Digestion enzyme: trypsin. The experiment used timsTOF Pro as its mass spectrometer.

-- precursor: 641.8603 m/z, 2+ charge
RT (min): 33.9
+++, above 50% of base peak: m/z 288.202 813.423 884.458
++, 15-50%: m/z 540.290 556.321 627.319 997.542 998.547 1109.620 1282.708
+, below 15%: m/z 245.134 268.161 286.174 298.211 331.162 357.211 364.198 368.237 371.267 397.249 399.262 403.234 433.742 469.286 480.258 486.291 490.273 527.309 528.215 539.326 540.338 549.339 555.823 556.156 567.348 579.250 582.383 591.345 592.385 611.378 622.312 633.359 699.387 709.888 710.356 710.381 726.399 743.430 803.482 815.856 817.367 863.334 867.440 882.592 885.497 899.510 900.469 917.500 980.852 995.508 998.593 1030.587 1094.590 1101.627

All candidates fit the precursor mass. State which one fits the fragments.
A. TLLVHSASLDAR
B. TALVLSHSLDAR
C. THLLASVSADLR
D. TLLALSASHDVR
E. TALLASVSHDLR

E fits best.

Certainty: 0.99
Marked peaks:
288.202,y2
403.234,y3
540.290,y4
627.319,y5
726.399,y6
813.423,y7
884.458,y8
997.542,y9
555.823,y10^2
591.345,y11^2
286.174,b3
399.262,b4
743.430,b8
995.508,b10
867.440,y8-17
490.273,y9-18^2
268.161,b3-18
539.326,b6-18
371.267,a4
1282.708,parent
298.211,internal-ALL
998.547,y9 isotope